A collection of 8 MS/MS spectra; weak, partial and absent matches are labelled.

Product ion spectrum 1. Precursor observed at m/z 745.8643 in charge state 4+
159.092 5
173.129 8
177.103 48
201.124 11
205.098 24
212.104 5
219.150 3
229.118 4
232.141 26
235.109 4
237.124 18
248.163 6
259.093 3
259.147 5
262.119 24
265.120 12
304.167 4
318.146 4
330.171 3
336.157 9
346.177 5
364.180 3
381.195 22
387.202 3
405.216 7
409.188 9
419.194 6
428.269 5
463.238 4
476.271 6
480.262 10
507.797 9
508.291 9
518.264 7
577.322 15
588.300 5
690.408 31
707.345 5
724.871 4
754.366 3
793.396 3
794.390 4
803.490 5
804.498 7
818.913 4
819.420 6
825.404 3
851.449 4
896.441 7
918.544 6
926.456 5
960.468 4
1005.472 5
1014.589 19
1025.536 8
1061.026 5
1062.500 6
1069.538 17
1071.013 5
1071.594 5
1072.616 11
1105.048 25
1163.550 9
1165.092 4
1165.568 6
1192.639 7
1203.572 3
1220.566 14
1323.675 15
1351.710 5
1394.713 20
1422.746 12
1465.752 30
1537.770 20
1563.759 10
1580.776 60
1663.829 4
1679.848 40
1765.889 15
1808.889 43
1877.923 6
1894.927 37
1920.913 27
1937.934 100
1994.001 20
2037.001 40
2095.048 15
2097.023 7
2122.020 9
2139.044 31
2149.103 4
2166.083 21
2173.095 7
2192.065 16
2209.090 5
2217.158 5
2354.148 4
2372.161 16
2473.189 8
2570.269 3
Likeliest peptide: unidentified

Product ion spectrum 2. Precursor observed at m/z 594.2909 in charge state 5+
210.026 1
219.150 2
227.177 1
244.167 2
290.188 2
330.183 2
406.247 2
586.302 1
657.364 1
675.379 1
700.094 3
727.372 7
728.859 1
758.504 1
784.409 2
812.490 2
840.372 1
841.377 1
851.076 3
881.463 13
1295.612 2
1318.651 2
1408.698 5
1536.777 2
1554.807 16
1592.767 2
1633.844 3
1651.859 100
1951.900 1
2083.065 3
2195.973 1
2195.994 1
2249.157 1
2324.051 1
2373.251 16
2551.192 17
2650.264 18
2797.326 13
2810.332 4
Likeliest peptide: [Carbamidomethyl]-IFVGGIKEDTEEHHLRDYFEQYGK
Assignment confidence: 0.30
Lower-ranked matches: none
Ions assigned: 290.188 a(2), 851.076 y(21)+++, 1318.651 y(10), 1592.767 y(12), 1951.900 y(15), 2195.973 y(17), 2324.051 y(18), 2551.192 y(21), 2650.264 y(22), 2797.326 y(23)

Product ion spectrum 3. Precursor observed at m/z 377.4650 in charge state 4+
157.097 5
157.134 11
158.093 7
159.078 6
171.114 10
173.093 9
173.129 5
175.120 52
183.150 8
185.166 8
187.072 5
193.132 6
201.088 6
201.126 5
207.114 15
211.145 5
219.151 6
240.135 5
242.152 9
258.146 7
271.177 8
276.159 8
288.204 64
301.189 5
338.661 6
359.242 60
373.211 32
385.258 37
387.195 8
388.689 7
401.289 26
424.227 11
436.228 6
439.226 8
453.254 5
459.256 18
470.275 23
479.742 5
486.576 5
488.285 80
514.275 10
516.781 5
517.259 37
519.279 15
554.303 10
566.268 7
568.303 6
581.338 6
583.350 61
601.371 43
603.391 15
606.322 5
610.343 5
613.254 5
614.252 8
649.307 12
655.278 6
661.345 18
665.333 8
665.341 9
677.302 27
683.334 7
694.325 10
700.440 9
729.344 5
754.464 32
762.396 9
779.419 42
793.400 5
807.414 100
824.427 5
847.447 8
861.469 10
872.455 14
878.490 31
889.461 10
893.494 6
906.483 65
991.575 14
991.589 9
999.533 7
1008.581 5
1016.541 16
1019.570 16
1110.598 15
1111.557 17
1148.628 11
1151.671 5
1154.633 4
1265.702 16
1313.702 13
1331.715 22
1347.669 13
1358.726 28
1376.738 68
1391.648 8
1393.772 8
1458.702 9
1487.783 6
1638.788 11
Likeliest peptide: [Carbamidomethyl]-LQNKEHVIEALR
Assignment confidence: 0.50
Lower-ranked matches: LQNK[Carbamidomethyl]EHVIEALR [0.10]; LQNKEH[Carbamidomethyl]VIEALR [0.10]
Ions assigned for the leading candidate: 158.093 y(1)-NH3, 171.114 b(1), 173.093 int. EA-CO, 175.120 y(1), 201.088 int. EA, 240.135 int. KE-H2O, 258.146 int. KE, 271.177 a(2), 288.204 y(2), 301.189 y(5)++, 359.242 y(3), 373.211 parent-NH3++++, 470.275 y(4)-H2O, 488.285 y(4), 601.371 y(5), 700.440 y(6), 779.419 a(6), 807.414 b(6), 878.490 a(7), 889.461 b(7)-NH3, 906.483 b(7), 991.575 a(8), 1019.570 b(8)

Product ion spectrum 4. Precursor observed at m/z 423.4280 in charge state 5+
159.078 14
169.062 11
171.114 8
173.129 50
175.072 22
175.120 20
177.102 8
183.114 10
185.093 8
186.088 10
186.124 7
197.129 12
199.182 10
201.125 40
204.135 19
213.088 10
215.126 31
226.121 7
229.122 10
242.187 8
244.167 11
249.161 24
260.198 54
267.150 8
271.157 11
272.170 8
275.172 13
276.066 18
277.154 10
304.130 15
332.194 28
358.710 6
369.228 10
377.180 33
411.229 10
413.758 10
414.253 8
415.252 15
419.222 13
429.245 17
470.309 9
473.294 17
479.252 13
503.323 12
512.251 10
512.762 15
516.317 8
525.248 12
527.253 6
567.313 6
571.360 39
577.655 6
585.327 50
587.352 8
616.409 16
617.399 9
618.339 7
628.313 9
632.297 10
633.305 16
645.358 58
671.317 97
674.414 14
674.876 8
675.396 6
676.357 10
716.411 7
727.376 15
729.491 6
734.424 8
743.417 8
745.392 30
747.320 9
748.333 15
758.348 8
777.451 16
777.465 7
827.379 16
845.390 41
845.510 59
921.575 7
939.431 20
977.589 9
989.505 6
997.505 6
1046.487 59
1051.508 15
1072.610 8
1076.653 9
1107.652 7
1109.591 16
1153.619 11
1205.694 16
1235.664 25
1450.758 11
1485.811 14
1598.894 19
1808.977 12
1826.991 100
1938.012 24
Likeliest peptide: TGQPMIHIYLDKETGK[Carbamidomethyl]PK
Assignment confidence: 0.60
Lower-ranked matches: TGQPMIHIYLDKETGKPK[Carbamidomethyl] [0.05]
Ions assigned for the leading candidate: 159.078 b(2), 244.167 y(2), 512.251 b(9)-H2O++, 587.352 y(5), 618.339 y(10)++, 628.313 b(6), 674.876 y(11)++, 743.417 y(12)++, 748.333 b(7)-NH3, 1072.610 y(9), 1235.664 y(10), 1485.811 y(12), 1598.894 y(13), 1808.977 y(15)-H2O, 1826.991 y(15), 1938.012 y(16)-NH3

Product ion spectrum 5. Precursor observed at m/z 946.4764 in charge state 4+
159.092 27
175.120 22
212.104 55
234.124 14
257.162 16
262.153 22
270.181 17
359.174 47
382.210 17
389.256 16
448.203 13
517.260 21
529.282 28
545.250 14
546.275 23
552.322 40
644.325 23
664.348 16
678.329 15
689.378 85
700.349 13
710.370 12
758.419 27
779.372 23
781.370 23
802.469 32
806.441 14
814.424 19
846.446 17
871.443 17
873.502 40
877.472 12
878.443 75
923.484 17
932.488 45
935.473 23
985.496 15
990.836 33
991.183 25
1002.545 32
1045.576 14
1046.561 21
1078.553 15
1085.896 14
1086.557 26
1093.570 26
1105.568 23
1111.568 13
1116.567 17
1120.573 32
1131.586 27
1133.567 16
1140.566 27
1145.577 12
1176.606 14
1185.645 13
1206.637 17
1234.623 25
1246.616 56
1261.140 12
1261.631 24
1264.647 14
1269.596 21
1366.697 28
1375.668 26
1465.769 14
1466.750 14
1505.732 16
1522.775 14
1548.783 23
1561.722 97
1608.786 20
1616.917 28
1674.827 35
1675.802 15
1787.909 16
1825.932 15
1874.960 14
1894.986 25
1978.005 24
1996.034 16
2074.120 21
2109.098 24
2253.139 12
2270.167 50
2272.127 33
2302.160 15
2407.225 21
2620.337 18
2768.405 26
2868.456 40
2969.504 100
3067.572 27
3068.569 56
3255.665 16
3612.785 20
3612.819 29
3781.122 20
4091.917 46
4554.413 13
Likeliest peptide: [Carbamidomethyl]-IPNFWVTTFVNHPQVSALLGEEDEEALHYLTR
Assignment confidence: 0.65
Lower-ranked matches: none
Ions assigned: 159.092 immonium W, 175.120 y(1), 212.104 int. PN, 359.174 int. PNF, 382.210 b(3), 389.256 y(3), 448.203 int. NFW, 529.282 b(4), 552.322 y(4), 644.325 int. PNFWV, 689.378 y(5), 781.370 y(13)++, 802.469 y(6), 814.424 b(6), 873.502 y(7), 1002.545 y(8), 1046.561 b(18)-NH3++, 1078.553 y(19)-NH3++, 1131.586 y(9), 1145.577 b(9)-H2O, 1246.616 y(10), 1261.140 y(22)++, 1261.631 y(22)++ 13C, 1375.668 y(11), 1561.722 y(13), 1674.827 y(14), 1787.909 y(15), 1978.005 b(17)-H2O, 1996.034 b(17), 2109.098 b(18), 2253.139 y(20)-NH3, 2270.167 y(20), 2407.225 y(21), 2620.337 y(23), 2868.456 y(25), 2969.504 y(26), 3068.569 y(27), 3612.785 y(31)

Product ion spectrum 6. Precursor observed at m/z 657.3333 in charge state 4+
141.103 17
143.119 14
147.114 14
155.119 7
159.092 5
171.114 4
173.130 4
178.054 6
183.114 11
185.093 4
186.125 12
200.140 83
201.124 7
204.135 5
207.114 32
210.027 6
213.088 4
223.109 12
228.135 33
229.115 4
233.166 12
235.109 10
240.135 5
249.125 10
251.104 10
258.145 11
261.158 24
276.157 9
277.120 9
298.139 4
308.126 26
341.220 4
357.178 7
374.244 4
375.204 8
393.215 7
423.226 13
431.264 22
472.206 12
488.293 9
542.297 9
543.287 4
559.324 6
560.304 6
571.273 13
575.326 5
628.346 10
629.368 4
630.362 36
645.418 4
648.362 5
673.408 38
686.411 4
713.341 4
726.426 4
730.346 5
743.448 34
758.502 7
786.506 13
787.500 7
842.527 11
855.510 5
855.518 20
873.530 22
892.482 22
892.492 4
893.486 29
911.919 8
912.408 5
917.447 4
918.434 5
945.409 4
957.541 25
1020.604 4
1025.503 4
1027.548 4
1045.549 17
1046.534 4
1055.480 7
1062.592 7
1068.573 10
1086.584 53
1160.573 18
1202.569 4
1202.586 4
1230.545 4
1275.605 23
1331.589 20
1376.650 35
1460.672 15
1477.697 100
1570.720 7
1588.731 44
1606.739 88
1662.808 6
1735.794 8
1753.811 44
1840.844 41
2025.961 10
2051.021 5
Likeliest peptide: [Carbamidomethyl]-KLFIGGLSFETTDDSLREHFEK
Assignment confidence: 0.70
Lower-ranked matches: none
Ions assigned: 141.103 b(2)-H2O++, 143.119 int. IG-CO, 147.114 y(1), 171.114 int. IG, 173.130 int. LS-CO, 183.114 int. LS-H2O, 186.125 b(1), 201.124 int. LS, 207.114 int. SF-CO, 228.135 int. IGG, 235.109 int. SF, 249.125 int. FE-CO, 258.145 y(2)-H2O, 276.157 y(2), 277.120 int. FE, 341.220 int. IGGL, 374.244 int. LFI, 375.204 int. FIGG, 423.226 y(3), 431.264 int. LFIG, 575.326 b(10)++, 673.408 b(6), 730.346 y(12)-H2O++, 855.510 b(8)-H2O, 873.530 b(8), 911.919 y(15)-H2O++, 912.408 y(15)-NH3++, 1045.549 y(8), 1160.573 y(9), 1275.605 y(10), 1376.650 y(11), 1460.672 y(12)-NH3, 1477.697 y(12), 1588.731 y(13)-H2O, 1606.739 y(13), 1735.794 y(14)-H2O, 1753.811 y(14), 1840.844 y(15)

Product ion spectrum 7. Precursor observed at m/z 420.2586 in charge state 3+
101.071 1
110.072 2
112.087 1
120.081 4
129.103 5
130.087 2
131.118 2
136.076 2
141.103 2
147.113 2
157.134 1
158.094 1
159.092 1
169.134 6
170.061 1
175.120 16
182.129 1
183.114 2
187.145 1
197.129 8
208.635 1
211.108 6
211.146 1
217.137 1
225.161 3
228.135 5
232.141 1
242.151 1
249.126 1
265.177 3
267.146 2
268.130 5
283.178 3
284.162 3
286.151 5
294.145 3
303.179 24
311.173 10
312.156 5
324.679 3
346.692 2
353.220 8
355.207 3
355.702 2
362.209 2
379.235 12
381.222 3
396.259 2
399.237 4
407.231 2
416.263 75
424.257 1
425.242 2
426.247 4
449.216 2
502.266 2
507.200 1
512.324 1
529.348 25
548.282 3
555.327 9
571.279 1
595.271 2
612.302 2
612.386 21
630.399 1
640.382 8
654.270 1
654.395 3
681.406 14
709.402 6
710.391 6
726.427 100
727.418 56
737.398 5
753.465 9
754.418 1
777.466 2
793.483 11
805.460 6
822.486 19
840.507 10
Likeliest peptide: KRNNLTILQR selected as M+3
Assignment confidence: 0.95
Lower-ranked matches: none
From protein: tRNA methyltransferase 10 homolog C (TRMT10C, Q7L0Y3) | Protein positions: 29-38 | Organism: Homo sapiens
Ions assigned: 101.071 immonium Q, 112.087 immonium R-NH3, 158.094 y(1)-NH3, 175.120 y(1), 208.635 y(3)++, 228.135 int. NL, 242.151 int. LQ, 265.177 y(4)++, 286.151 y(2)-NH3, 303.179 y(2), 355.207 b(6)-H2O++, 355.702 b(6)-NH3++, 399.237 y(3)-NH3, 416.263 y(3), 512.324 y(4)-NH3, 529.348 y(4), 555.327 y(9)-H2O++, 612.386 y(5)-H2O, 630.399 y(5), 710.391 b(6)-NH3, 727.418 b(6), 840.507 b(7)

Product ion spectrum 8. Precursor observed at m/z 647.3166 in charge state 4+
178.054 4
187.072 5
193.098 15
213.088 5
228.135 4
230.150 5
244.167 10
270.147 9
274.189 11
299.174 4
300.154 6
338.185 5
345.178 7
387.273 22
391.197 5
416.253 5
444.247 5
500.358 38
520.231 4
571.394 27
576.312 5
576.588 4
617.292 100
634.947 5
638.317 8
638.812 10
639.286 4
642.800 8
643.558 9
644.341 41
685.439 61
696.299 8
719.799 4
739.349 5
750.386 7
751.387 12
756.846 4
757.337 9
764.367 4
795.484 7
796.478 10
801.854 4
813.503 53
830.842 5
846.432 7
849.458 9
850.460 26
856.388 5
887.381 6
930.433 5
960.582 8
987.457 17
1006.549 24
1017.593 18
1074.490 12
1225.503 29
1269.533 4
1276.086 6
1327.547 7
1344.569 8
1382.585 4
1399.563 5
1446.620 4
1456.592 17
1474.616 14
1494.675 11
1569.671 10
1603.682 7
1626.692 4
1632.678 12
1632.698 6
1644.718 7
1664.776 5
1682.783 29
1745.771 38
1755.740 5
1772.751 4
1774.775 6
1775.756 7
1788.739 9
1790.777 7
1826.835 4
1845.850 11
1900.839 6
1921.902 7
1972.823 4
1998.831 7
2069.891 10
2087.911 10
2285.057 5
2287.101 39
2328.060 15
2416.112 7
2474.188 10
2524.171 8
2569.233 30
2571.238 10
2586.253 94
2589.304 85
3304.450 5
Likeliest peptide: [Carbamidomethyl]-QNC[Carbamidomethyl]DQFEKLGEYGFQNALIVR
Assignment confidence: 0.40
Lower-ranked matches: QNC[Carbamidomethyl]DQFEK[Carbamidomethyl]LGEYGFQNALIVR [0.15]; QNC[Carbamidomethyl]D[Carbamidomethyl]QFEKLGEYGFQNALIVR [0.05]
Ions assigned for the leading candidate: 274.189 y(2), 299.174 int. NAL, 300.154 int. LGE, 387.273 y(3), 500.358 y(4), 571.394 y(5), 639.286 b(10)++, 685.439 y(6), 796.478 y(7)-NH3, 813.503 y(7), 887.381 b(14)++, 1017.593 y(9), 1569.671 b(12), 1626.692 b(13), 1755.740 b(14)-H2O, 1998.831 b(16)-NH3, 2069.891 b(17)-NH3, 2586.253 parent

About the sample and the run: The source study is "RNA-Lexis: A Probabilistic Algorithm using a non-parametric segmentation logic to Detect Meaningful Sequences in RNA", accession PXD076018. The sample is from Homo sapiens. The proteins had been digested by trypsin. Note that the instrument was Orbitrap Exploris 480. Peaks come from MaxQuant's processed lists, in which most multiply charged fragments are given as 1+.